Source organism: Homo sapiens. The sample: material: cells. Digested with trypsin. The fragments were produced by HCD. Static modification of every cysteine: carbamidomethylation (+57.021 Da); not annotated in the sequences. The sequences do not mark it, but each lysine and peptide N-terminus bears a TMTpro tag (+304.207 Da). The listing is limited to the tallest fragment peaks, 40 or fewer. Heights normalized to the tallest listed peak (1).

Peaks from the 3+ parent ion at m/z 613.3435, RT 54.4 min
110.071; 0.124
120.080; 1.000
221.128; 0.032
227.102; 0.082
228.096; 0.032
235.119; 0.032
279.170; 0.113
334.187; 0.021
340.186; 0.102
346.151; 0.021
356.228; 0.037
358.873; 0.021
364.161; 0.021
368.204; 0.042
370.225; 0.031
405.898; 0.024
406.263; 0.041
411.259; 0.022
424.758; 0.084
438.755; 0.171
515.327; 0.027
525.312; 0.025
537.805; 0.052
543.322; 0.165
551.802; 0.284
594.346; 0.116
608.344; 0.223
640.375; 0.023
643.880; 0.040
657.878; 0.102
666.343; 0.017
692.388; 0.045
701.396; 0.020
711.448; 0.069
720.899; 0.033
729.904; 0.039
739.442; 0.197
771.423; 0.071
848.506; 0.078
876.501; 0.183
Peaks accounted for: immonium H at 110.071, immonium F at 120.080, int PE at 227.102, int HP at 235.119, y2 at 279.170, int HPV at 334.187, int PEL at 340.186, int HPE-H2O at 346.151, int HPE at 364.161, b4(2+) at 370.225, b1 at 406.263, b5(2+) at 438.755, a2 at 515.327, b2-H2O at 525.312, b2 at 543.322, b7(2+) at 551.802, b8(2+) at 608.344, b3 at 640.375, b9(2+) at 657.878, b10-H2O(2+) at 692.388, b10(2+) at 701.396, a4 at 711.448, b11-H2O(2+) at 720.899, b11(2+) at 729.904, b4 at 739.442, b12-H2O(2+) at 771.423, a5 at 848.506, b5 at 876.501
Likeliest peptide: THPVHPELVSGTFL
Match probability: 0.99
Close rivals: none
PTMs: only the fixed ones
Molecular formula: C79[13C]7H133N19[15N]2O23
Calculated monoisotopic mass: 1837.0059 Da
Explained intensity: 87%
Backbone bonds with an ion: 11 of 13
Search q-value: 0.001
Protein match: DNA replication licensing factor MCM6 (MCM6, Q14566)
Residues: 144-157
Species: Homo sapiens
Measured neutral mass: 1837.009 Da
Specificity: one end was not made by the enzyme